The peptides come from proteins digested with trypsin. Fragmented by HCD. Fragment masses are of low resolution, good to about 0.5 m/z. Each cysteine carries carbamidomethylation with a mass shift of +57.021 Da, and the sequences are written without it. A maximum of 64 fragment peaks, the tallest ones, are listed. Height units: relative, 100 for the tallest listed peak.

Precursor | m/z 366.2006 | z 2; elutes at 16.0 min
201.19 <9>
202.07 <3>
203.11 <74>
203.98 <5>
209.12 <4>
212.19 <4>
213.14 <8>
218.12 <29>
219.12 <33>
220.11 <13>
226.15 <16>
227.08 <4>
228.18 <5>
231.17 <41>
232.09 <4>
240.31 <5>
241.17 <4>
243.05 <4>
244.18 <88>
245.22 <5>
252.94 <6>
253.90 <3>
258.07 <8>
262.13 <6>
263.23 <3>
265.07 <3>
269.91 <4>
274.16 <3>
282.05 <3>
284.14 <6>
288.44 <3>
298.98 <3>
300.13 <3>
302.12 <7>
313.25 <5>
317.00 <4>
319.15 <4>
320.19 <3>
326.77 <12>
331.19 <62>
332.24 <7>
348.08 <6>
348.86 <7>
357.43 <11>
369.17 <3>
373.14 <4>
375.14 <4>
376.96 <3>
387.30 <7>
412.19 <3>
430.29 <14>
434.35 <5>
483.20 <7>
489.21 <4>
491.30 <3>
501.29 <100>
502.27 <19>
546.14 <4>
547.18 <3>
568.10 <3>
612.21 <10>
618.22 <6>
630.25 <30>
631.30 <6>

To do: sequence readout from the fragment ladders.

Precursor m/z 366.2006 at 2+ works out to 730.387 Da neutral mass.

y series read C-terminus first; origin at water plus a proton (19.018):
y2 244.18: +225.16 = a gap that fits K/Q + P (order open)
y3 331.19: +87.01 = S
y4 430.29: +99.10 = V
y5 501.29: +71.00 = A
y6 630.25: +128.96 = E
From the final y ion to the whole peptide (MH+): 101.14 = T

We read the b series from the N-terminus, starting from a proton (1.007):
b2 231.17: +230.16 = a gap that fits D + D, or E + T, or M + V (order open)
b3 302.12: +70.95 = A

Together the steps give TEAVS<225.16>, with each open stretch written as its mass.

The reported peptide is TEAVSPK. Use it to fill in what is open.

225.16: PK, 225.148 by calculation
Whole peptide: calculated 730.386 Da, measured 730.387.

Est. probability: 0.99
Fragment matches: 244.18 y2 +PK, 331.19 y3 +S, 430.29 y4 +V, 501.29 y5 +A, 630.25 y6 +E, 231.17 b2 +TE, 302.12 b3 +A, 226.15 y2-H2O, 213.14 b2-H2O, 284.14 b3-H2O, 203.11 a2, 274.16 a3, 357.43 prec-H2O^2, 502.27 y5 isotope, 631.30 y6 isotope